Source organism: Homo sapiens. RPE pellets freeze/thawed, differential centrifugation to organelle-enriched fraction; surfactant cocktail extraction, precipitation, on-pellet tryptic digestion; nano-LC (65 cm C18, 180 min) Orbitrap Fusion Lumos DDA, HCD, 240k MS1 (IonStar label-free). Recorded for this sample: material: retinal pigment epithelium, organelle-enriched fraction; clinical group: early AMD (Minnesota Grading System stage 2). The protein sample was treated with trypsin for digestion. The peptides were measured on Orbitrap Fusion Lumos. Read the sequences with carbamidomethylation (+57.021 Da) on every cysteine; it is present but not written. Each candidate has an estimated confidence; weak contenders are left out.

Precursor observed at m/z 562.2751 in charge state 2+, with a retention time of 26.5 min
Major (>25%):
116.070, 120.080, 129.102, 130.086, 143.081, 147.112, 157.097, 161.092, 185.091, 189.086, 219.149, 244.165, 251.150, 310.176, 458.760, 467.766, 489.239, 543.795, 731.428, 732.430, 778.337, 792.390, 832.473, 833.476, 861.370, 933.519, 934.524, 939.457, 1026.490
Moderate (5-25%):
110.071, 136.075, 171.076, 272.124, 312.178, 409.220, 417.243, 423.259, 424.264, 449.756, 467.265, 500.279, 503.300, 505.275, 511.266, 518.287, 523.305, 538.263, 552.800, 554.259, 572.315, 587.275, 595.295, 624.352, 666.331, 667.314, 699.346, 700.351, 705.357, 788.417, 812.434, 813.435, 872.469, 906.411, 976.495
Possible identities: {"PSFSSDMKPK": "99%"}
Modified residues: none | Molecular formula: C49H78N12O16S | Precursor error: -2.0 ppm | Explained intensity: 24% | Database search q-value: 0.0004 | Source protein: Liver carboxylesterase 1 (CES1, P23141) | Species: Homo sapiens
Annotation:
120.080: F immonium
129.102: y1-H2O
130.086: y1-NH3
147.112: y1
157.097: a2
185.091: b2
244.165: y2
503.300: y4
705.357: y6
792.390: y7
939.457: y8
1026.490: y9